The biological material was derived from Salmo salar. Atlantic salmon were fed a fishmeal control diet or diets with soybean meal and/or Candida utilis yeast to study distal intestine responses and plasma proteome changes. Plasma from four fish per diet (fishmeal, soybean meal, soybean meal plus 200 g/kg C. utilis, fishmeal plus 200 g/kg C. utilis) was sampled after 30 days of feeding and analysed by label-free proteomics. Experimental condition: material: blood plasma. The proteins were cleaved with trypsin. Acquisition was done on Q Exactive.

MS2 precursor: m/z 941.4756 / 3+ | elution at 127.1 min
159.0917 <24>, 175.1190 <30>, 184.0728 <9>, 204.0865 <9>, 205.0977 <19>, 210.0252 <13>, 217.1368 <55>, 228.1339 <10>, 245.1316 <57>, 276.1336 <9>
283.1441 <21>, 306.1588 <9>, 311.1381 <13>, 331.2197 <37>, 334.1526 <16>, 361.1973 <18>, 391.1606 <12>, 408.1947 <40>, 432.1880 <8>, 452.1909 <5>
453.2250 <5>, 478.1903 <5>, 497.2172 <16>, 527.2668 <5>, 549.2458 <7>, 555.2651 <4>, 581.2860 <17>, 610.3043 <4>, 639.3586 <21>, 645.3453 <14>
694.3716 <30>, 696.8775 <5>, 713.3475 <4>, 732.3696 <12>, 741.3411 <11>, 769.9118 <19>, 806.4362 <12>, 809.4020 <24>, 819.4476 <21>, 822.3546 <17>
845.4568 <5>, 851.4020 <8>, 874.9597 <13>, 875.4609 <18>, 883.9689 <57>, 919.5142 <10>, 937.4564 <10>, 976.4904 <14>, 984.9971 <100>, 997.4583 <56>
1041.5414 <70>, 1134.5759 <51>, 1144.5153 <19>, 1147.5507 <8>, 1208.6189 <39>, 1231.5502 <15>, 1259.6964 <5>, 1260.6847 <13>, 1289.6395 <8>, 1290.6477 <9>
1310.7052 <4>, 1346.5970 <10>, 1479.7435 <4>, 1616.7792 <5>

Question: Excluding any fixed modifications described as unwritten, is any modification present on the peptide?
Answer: Nope.

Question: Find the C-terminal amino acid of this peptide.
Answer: Residue: arginine (R).

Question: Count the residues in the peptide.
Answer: The peptide is 23 residues long.

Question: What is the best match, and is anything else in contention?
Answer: MLYFWISDEVFNPLITAAHQDRR (confidence 99%)

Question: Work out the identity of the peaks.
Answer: Imm-W at 159.09, y1 at 175.12, a2 at 217.14, b2 at 245.13, int YF-CO at 283.14, int FW-CO at 306.16, int YF at 311.14, y2 at 331.22, int FW at 334.15, b3 at 408.19, int AHQD at 452.19, int YFW at 497.22, a4 at 527.27, b4 at 555.27, int LYFW at 610.30, y11++ at 639.36, a5 at 713.35, b5 at 741.34, y13++ at 769.91, y14++ at 819.45, y15-H2O++ at 874.96, y15-NH3++ at 875.46, y15++ at 883.97, y8-NH3 at 937.46, y17-NH3++ at 976.49, y17++ at 985.00, y18++ at 1041.54, y19++ at 1134.58, y11-H2O at 1259.70, y11-NH3 at 1260.68, y21++ at 1289.64

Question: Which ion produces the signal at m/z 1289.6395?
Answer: What appears at m/z 1289.6395 is y21++, namely the last 21 residues (YFWISDEVFNPLITAAHQDRR), charge 2+.

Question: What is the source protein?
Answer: Cholesteryl ester transfer protein (LOC106560849, A0A1S3KM58), residues 284 to 306.

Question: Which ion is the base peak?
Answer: m/z 984.9971 represents y17++, namely the last 17 residues (SDEVFNPLITAAHQDRR), charge 2+.

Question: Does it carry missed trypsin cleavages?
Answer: 1 (after R22).